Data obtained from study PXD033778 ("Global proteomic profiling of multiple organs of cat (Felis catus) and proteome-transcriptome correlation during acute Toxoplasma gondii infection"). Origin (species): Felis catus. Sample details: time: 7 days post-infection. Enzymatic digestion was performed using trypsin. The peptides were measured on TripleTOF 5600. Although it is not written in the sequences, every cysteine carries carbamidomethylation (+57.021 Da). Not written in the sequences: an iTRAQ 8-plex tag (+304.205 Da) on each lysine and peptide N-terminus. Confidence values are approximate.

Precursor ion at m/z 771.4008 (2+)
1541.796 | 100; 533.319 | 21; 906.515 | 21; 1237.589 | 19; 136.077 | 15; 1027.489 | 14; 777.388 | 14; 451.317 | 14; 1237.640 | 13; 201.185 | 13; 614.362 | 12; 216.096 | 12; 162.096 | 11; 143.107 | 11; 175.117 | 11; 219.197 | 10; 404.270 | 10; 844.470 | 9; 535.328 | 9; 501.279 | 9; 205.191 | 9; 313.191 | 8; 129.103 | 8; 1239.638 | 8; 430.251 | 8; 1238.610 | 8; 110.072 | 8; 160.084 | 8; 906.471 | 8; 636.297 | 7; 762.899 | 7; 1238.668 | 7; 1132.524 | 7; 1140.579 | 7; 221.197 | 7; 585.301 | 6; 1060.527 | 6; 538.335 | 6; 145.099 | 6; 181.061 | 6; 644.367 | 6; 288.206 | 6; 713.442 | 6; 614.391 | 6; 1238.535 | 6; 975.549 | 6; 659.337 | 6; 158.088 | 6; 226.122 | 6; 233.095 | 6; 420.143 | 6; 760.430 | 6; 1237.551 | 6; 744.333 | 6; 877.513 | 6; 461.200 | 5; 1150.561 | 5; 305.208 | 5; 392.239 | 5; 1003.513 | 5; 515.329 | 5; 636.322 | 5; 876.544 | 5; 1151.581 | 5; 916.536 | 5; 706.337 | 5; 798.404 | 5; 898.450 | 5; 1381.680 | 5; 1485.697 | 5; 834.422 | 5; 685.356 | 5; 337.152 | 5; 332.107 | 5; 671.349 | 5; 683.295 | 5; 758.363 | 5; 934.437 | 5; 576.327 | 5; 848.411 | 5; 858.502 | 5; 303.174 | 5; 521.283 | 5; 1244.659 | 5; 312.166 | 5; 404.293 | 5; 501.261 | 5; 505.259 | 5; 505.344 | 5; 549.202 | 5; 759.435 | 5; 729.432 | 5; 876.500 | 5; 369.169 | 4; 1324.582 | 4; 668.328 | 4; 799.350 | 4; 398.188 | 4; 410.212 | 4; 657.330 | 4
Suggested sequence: SEDYVELVQR
Assignment confidence: high
Mods: only the fixed ones
Error: -11.0 ppm
Explained intensity: 16%
Bonds covered: 8 of 9
From protein: procollagen-lysine 5-dioxygenase (PLOD3, A0ABI7W8X2)
Protein positions: 505-514
Taxon: Felis catus
Order not shown by the fragments: Y4-V5
Interpreted peaks: y1 (175.12), y2 (303.17), y4 (515.33), y5 (644.37), y7 (906.52), y9 (1150.56), b1 (392.24), b2 (521.28), b3 (636.32), b5 (898.45), b6 (1027.49), b7 (1140.58), b8 (1239.64), y8-H2O (1003.51), precursor-NH3²⁺ (762.90), Imm-Y (136.08)